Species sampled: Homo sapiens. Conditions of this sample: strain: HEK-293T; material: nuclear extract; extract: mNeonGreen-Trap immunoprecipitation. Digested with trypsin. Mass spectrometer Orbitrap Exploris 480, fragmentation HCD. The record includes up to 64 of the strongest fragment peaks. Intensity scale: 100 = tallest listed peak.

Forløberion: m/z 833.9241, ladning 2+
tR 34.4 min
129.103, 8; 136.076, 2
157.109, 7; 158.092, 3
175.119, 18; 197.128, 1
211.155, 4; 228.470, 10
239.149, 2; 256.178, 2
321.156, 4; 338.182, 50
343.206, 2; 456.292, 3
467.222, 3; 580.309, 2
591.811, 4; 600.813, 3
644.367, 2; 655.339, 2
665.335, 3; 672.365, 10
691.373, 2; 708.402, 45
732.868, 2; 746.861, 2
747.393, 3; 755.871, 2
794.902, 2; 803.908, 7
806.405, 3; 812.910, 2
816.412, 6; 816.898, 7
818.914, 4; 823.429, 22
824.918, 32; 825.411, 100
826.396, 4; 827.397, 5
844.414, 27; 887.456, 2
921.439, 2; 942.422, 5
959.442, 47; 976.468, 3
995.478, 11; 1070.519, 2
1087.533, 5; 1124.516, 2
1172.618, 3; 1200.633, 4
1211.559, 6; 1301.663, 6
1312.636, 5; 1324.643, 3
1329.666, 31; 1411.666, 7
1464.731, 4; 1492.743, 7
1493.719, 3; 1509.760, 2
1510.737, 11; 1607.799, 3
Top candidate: RVSISEGDDKIEYR (very high)
Molecular formula: C70H115N21O26
Error: +0.9 ppm
Matched intensity: 89%
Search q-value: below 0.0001
Residues the ladder does not order: G7-D8
Annotation:
136.076  immonium Y
157.109  y1-H2O
158.092  y1-NH3
175.119  y1
239.149  b2-NH3
256.178  b2
321.156  y2-NH3
338.182  y2
343.206  b3
456.292  b4
467.222  y3
580.309  y4
591.811  b11-H2O^2
600.813  b11^2
644.367  a6
655.339  b6-NH3
665.335  b12^2
672.365  b6
691.373  y5-NH3
708.402  y5
746.861  b13^2
755.871  y13^2
806.405  y6-NH3
823.429  y6
824.918  precursor-H2O^2
825.411  precursor-NH3^2
826.396  b8-H2O
827.397  b8-NH3
844.414  b8
921.439  y7-NH3
942.422  b9-NH3
959.442  b9
995.478  y8
1070.519  b10-NH3
1087.533  b10
1124.516  y9
1172.618  a11
1200.633  b11
1211.559  y10
1301.663  a12
1312.636  b12-NH3
1324.643  y11
1329.666  b12
1411.666  y12
1464.731  a13
1492.743  b13
1493.719  y13-NH3
1510.737  y13